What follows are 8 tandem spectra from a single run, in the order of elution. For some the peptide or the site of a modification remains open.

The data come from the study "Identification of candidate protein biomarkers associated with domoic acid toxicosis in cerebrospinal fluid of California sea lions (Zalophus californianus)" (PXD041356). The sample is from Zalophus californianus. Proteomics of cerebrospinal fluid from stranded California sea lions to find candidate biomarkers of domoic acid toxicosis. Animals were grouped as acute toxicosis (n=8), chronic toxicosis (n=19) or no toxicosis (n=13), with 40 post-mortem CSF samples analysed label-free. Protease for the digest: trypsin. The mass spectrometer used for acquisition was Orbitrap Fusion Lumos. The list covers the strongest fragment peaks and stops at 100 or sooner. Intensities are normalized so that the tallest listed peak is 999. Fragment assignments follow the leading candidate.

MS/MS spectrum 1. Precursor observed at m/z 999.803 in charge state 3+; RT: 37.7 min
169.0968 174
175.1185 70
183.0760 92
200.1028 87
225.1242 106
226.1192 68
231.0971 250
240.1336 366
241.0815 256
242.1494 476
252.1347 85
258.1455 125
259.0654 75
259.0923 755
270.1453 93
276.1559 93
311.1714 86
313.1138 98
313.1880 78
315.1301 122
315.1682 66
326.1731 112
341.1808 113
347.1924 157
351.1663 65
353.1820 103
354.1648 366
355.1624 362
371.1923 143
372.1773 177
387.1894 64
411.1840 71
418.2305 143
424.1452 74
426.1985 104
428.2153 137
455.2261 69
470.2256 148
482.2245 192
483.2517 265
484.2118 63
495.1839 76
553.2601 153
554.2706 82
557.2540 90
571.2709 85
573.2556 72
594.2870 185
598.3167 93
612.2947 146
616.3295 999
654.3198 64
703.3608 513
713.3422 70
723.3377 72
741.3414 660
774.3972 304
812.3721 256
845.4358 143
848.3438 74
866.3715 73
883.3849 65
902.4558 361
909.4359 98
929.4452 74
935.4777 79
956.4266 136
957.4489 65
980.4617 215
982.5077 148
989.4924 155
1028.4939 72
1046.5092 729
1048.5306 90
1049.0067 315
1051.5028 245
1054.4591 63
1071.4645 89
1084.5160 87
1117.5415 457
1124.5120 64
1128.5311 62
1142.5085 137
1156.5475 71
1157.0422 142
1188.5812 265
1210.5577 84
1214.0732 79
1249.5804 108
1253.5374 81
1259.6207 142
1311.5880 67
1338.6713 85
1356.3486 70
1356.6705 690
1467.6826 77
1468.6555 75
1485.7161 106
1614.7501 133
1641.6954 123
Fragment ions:
y2	276.1559
y3	347.1924
y4	418.2305
y6	616.3295
y7	703.3608
y8	774.3972
y9	845.4358
y10	902.4558
y11	989.4924
y12	1046.5092
y13	1117.5415
y14	1188.5812
y15	1259.6207
y16	1356.6705
y17	1485.7161
y18	1614.7501
y20++	929.4452
y23++	1049.0067
y24++	1084.5160
y26++	1156.5475
y27++	1214.0732
y28++	1249.5804
b2	259.0923
b3	372.1773
b5	571.2709
y2-H2O	258.1455
y6-H2O	598.3167
y12-H2O	1028.4939
y16-H2O	1338.6713
b2-H2O	241.0815
b3-H2O	354.1648
b4-H2O	482.2245
b5-H2O	553.2601
b9-H2O	883.3849
a2	231.0971
int(AP)	169.0968
int(QA)	200.1028
int(APA)	240.1336
int(LQ)	242.1494
int(PTA-H2O)	252.1347
int(PTA)	270.1453
int(APAA)	311.1714
int(LQA)	313.1880
int(QAN[Deamidated])	315.1301
int(ADK)	315.1682
int(PTAA)	341.1808
int(ELQ-H2O)	353.1820
int(PAAD)	355.1624
int(ELQ)	371.1923
int(KEE)	387.1894
int(LQAN[Deamidated])	428.2153
int(PAAAGS)	455.2261
int(PTAAE)	470.2256
int(PAADK)	483.2517
int(PAADKE)	612.2947
y26++ isotope	1157.0422
Sequence: EELQAN[Deamidated]GSAPAADKEEPAAAGSGAASPTAAEK, probability 90%
Backbone bonds with an ion: 24 of 31 | Neutral mass: 2996.387 Da

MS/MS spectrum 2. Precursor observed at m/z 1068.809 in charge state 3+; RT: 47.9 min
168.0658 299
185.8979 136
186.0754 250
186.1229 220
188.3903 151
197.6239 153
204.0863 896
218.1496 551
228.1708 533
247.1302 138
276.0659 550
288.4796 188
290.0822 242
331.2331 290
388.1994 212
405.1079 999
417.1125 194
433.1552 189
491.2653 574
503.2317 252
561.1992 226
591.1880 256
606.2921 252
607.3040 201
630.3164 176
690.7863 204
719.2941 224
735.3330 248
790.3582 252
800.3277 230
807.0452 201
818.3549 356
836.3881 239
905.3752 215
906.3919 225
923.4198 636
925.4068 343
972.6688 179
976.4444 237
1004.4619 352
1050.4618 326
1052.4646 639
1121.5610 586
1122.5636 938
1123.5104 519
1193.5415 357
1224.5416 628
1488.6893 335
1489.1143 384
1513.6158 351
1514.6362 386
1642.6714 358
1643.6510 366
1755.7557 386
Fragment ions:
y2	218.1496
y3	331.2331
y4	491.2653
y5	606.2921
y6	735.3330
y7	836.3881
y8	923.4198
y9	1052.4646
y10	1123.5104
y11	1224.5416
y13	1513.6158
y14	1642.6714
y15	1755.7557
b2	228.1708
b3	388.1994
b4	503.2317
b6	818.3549
b7	905.3752
b8	1004.4619
b16++	925.4068
y8-NH3	906.3919
b6-H2O	800.3277
a6	790.3582
int(GK)	186.1229
int(C[Carbamidomethyl]D)	276.0659
int(EC[Carbamidomethyl])	290.0822
int(C[Carbamidomethyl]DE)	405.1079
int(STED)	433.1552
int(C[Carbamidomethyl]DEW)	591.1880
Sequence: VKC[Carbamidomethyl]DEWSVNSGGKIEC[Carbamidomethyl]ETAESTEDC[Carbamidomethyl]IAK at M+2, probability 98%
Backbone bonds with an ion: 20 of 27 | Neutral mass: 3203.405 Da (M+2 peak)

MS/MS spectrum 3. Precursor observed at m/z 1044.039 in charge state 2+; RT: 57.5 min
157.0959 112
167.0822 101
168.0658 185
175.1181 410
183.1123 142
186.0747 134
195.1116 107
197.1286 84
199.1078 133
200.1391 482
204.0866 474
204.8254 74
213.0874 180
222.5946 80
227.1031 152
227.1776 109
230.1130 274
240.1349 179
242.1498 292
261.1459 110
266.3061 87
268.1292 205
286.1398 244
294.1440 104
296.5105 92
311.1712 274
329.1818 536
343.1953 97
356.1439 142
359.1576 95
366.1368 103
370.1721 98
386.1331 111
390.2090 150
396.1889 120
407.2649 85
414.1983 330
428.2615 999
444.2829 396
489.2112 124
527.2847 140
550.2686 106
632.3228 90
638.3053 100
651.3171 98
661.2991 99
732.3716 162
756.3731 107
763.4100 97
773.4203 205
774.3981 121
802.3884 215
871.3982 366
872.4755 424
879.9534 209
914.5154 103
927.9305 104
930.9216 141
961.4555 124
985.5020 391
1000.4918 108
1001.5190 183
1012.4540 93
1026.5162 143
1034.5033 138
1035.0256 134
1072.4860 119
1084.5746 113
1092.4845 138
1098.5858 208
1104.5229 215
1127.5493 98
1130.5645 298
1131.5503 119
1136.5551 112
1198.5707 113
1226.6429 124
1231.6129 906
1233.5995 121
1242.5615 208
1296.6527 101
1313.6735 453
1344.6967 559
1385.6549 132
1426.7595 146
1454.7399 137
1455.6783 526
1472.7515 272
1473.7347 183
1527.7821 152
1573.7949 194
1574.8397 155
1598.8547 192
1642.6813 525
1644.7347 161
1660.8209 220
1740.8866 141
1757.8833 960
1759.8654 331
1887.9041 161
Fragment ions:
y1	175.1181
y4	428.2615
y9	985.5020
y10	1098.5858
y11	1226.6429
y12	1313.6735
y13	1426.7595
y15	1598.8547
y18	1887.9041
b2	200.1391
b5	489.2112
b7	661.2991
y12-NH3	1296.6527
b2-NH3	183.1123
b8-H2O	756.3731
parent-H2O++	1035.0256
int(LSQ-H2O)	311.1712
int(LSQ)	329.1818
int(QIT)	343.1953
int(ADAT)	359.1576
Sequence: KACADATLSQITNNIDPVGR, probability 99%
Backbone bonds with an ion: 9 of 19 | Neutral mass: 2086.063 Da

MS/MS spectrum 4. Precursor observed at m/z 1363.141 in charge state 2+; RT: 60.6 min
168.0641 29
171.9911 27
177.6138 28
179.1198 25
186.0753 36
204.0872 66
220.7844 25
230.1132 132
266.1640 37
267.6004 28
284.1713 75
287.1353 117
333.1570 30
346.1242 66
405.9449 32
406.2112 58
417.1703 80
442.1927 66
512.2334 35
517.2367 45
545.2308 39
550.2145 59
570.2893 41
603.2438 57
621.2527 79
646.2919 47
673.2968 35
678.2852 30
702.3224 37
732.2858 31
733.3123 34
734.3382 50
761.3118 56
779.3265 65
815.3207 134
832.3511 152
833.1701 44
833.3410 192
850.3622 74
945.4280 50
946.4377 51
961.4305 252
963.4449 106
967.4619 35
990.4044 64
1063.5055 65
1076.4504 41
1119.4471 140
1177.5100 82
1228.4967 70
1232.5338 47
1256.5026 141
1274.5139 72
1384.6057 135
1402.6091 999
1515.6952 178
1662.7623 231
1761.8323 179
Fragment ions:
y2	284.1713
y5	673.2968
y6	833.3410
y7	961.4305
y8	1076.4504
y9	1177.5100
y11	1402.6091
y12	1515.6952
y13	1662.7623
y14	1761.8323
b2	230.1132
b3	287.1353
b7	779.3265
b8	850.3622
b9	963.4449
y2-H2O	266.1640
y6-H2O	815.3207
y11-H2O	1384.6057
b5-H2O	517.2367
b6-H2O	646.2919
b7-H2O	761.3118
b8-H2O	832.3511
b9-H2O	945.4280
int(QGF)	333.1570
int(TED)	346.1242
int(PQTD)	442.1927
int(PQTDK)	570.2893
b9-H2O isotope	946.4377
Sequence: TQGFTEDAIVFLPQTDKC[Carbamidomethyl]MEEHK at M+1, probability 99%
Backbone bonds with an ion: 14 of 22 | Neutral mass: 2724.267 Da (M+1 peak)

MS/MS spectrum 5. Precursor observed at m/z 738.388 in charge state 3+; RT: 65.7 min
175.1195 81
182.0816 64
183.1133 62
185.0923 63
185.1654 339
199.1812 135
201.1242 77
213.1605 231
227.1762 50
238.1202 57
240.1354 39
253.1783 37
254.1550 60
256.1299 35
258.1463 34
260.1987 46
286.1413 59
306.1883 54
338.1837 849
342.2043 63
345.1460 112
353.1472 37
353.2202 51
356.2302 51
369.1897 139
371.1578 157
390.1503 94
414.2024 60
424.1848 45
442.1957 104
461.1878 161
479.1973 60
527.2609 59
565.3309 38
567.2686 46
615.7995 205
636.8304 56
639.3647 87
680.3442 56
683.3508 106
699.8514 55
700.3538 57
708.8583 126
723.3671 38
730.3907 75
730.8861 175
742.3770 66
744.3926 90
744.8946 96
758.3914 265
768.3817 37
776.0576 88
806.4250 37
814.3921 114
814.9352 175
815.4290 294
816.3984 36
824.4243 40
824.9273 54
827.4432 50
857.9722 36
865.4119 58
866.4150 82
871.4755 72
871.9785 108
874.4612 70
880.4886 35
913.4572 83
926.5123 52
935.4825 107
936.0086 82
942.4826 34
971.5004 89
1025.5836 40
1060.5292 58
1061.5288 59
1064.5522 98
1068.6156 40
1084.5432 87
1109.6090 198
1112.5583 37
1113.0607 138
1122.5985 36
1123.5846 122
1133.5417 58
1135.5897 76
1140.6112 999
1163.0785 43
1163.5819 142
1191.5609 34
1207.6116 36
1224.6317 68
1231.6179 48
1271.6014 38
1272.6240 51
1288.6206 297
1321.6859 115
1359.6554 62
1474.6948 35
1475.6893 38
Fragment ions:
y4	527.2609
y6	683.3508
y7	814.3921
y8	913.4572
y9	1060.5292
y10	1191.5609
y11	1288.6206
y12	1359.6554
y12++	680.3442
y15++	816.3984
b2	213.1605
y2-H2O	258.1463
y11-NH3	1271.6014
b12-NH3	1135.5897
a2	185.1654
y9 isotope	1061.5288
Sequence: VIISAPSANAPMFVMGVNHEK at M+1, probability 60% or VIISAPSAN[Deamidated]APMFVMGVNHEK, probability 30%
Either deamidation, or the instrument picked a heavier isotope.
Neutral mass: 2212.142 Da (M+1 peak)

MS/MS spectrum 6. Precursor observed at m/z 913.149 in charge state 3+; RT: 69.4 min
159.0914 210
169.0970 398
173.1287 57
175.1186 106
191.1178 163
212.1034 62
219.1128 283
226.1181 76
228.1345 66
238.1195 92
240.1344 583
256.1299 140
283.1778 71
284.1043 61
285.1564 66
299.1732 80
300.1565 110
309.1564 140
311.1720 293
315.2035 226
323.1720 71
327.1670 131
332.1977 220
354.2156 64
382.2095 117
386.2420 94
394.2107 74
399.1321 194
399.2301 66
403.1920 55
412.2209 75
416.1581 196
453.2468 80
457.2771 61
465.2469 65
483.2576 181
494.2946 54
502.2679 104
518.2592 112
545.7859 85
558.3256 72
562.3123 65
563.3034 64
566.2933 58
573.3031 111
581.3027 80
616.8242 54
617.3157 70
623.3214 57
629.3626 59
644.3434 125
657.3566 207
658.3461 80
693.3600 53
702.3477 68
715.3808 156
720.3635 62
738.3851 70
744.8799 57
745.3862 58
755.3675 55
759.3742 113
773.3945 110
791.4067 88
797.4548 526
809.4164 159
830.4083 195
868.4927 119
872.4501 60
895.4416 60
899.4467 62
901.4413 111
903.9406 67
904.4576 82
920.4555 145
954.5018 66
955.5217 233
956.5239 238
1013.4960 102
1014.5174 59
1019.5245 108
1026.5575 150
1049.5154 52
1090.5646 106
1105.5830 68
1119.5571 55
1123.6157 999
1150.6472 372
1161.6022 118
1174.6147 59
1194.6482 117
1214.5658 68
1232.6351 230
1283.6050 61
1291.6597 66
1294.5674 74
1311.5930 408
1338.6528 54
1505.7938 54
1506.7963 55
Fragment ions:
y3	315.2035
y4	386.2420
y5	457.2771
y6	558.3256
y7	629.3626
y9	797.4548
y9++	399.2301
y10	868.4927
y11	955.5217
y12	1026.5575
y13	1123.6157
y13++	562.3123
y14	1194.6482
b2	219.1128
b3	332.1977
b5	518.2592
b7	702.3477
b8	773.3945
b9	920.4555
b10	1019.5245
b11	1090.5646
b12	1161.6022
b13	1232.6351
b8-H2O	755.3675
a2	191.1178
a8	745.3862
int(PSA-H2O)	238.1195
int(AAP)	240.1344
int(PSA)	256.1299
int(AAAA)	285.1564
int(LAD)	300.1565
int(AAAP)	311.1720
int(APAS)	327.1670
int(PAAAA)	382.2095
int(PAATA)	412.2209
int(PAATAA)	483.2576
int(PSAFV)	502.2679
int(PSAFVA)	573.3031
y11 isotope	956.5239
Sequence: AFLADPSAFVAAAPAAAAPASAPAATAAPAK at M+1, probability 99%
Backbone bonds with an ion: 21 of 30 | Neutral mass: 2736.425 Da (M+1 peak)

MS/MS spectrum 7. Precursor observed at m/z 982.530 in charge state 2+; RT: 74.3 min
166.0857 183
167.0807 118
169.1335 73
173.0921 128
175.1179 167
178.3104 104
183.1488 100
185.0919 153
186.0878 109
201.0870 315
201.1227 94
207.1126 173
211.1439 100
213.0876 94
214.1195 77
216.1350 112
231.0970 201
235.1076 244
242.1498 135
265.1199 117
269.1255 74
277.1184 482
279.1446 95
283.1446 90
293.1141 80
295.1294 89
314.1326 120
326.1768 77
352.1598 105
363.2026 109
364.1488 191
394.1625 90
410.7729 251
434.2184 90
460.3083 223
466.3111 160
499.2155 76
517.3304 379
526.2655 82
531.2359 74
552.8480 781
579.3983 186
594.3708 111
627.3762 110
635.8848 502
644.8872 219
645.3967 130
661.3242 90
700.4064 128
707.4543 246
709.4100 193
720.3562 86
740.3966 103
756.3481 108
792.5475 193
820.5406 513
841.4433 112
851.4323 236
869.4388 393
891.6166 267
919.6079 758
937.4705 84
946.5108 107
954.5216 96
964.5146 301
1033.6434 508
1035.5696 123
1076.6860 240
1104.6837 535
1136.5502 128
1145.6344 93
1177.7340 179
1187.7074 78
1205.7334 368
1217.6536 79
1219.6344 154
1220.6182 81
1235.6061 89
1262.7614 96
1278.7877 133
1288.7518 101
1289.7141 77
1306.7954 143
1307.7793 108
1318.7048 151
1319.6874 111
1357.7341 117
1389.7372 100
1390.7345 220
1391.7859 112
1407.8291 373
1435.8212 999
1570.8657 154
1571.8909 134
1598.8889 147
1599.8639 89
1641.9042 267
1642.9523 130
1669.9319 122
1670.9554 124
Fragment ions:
y1	166.0857
y2	295.1294
b4	466.3111
b5	579.3983
b6	707.4543
b7	820.5406
b8	919.6079
b8++	460.3083
b9	1033.6434
b9++	517.3304
b10	1104.6837
b10++	552.8480
b11	1205.7334
b12	1306.7954
b13	1435.8212
b14	1598.8889
b15	1669.9319
y2-H2O	277.1184
b11-H2O	1187.7074
b11-H2O++	594.3708
b12-H2O	1288.7518
b12-H2O++	644.8872
b13-H2O++	709.4100
a7	792.5475
a8	891.6166
a10	1076.6860
a11	1177.7340
a12	1278.7877
a13	1407.8291
int(AT)	173.0921
int(PL-CO)	183.1488
int(NA)	186.0878
int(AE)	201.0870
int(YA-CO)	207.1126
int(PL)	211.1439
int(TE-H2O)	213.0876
int(VN)	214.1195
int(TE)	231.0970
int(YA)	235.1076
int(LQ)	242.1498
int(EY-CO)	265.1199
int(EY)	293.1141
int(EYA)	364.1488
int(TEY)	394.1625
Sequence: RPLVLQLVNATTEYAEF, probability 99%
Backbone bonds with an ion: 13 of 16 | Neutral mass: 1963.045 Da

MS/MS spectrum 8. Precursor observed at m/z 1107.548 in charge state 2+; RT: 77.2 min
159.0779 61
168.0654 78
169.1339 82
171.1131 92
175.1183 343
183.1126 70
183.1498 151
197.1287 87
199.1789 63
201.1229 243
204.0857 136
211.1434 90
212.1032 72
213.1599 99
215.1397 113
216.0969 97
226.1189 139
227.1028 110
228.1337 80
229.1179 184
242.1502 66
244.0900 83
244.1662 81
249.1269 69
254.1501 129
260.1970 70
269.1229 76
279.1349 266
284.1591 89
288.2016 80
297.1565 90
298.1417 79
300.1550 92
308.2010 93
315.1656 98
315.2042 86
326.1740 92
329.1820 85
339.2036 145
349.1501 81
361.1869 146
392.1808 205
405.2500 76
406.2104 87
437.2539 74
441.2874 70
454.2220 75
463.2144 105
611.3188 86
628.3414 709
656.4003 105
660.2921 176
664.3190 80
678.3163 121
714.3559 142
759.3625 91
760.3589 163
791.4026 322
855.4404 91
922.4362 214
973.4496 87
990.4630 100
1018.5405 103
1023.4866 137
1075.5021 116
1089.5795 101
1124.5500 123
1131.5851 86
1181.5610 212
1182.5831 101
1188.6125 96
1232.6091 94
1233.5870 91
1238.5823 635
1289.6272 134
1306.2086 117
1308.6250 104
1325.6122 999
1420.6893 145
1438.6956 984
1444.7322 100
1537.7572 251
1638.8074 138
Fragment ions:
y1	175.1183
y3	361.1869
y6	628.3414
y7	791.4026
y8	922.4362
y9	1023.4866
b2	229.1179
b3	392.1808
b4	463.2144
y6-NH3	611.3188
a2	201.1229
int(GIA)	242.1502
int(AN[Deamidated]I)	300.1550
int(LSGG)	315.1656
int(PGIA)	339.2036
Sequence: DLYAN[Deamidated]IVLSGGSTMYPGIADR, probability 75% or DLYANIVLSGGSTMYPGIADR at M+1, probability 15%
Either deamidation, or the instrument picked a heavier isotope.
Neutral mass: 2213.081 Da